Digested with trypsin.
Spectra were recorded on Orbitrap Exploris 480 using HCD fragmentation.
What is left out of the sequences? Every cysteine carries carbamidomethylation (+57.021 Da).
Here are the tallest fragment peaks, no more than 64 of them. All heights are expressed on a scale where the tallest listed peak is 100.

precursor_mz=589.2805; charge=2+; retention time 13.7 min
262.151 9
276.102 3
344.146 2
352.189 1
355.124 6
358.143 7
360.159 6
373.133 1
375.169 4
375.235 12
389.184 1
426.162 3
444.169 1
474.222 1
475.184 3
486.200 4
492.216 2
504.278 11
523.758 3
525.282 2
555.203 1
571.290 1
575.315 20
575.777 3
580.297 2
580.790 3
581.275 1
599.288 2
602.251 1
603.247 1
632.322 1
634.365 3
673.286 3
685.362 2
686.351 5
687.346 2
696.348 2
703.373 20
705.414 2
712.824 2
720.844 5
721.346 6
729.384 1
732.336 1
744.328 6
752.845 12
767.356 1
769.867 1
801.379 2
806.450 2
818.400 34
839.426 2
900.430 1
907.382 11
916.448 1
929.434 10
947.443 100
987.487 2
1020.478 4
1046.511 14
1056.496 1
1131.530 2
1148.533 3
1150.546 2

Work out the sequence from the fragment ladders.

In neutral form, the 2+ precursor at m/z 589.2805 has a mass of 1176.546 Da.

y series, C-terminal residue first, counted from water plus a proton (19.018):
y2 262.151: +243.133 = tentatively D + K, or R + S, order unknown
y3 375.235: +113.084 = L/I
y4 504.278: +129.043 = E
y5 575.315: +71.037 = A
y6 703.373: +128.058 = Q
y7 818.400: +115.027 = D
y8 947.443: +129.043 = E
y9 1046.511: +99.068 = V
Delta (MH+ - last y): 131.04 = M

b series, read from the N-terminus, beginning at a proton (1.007):
b ion 360.159: +359.152 = a gap, not read here
b ion 475.184: +115.025 = D
b ion 603.247: +128.063 = Q

Putting the steps together: MVEDQAEL[gap 243.133]. This is not a full sequence. Leu and Ile weigh the same, so both are written L.

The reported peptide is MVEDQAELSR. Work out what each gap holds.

243.133: SR, 243.133 by calculation
The peptide's calculated mass is 1176.544 Da.

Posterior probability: 99%
Peak labels: [(262.151, "y2"), (344.146, "int(VED)"), (352.189, "y6^2+"), (355.124, "int(EDQ-18)"), (360.159, "b3"), (373.133, "int(EDQ)"), (375.235, "y3"), (444.169, "int(EDQA)"), (474.222, "y8^2+"), (475.184, "b4"), (504.278, "y4"), (523.758, "y9^2+"), (575.315, "y5"), (603.247, "b5"), (685.362, "y6-18"), (686.351, "y6-17"), (703.373, "y6"), (801.379, "y7-17"), (818.400, "y7"), (929.434, "y8-18"), (947.443, "y8"), (1046.511, "y9")]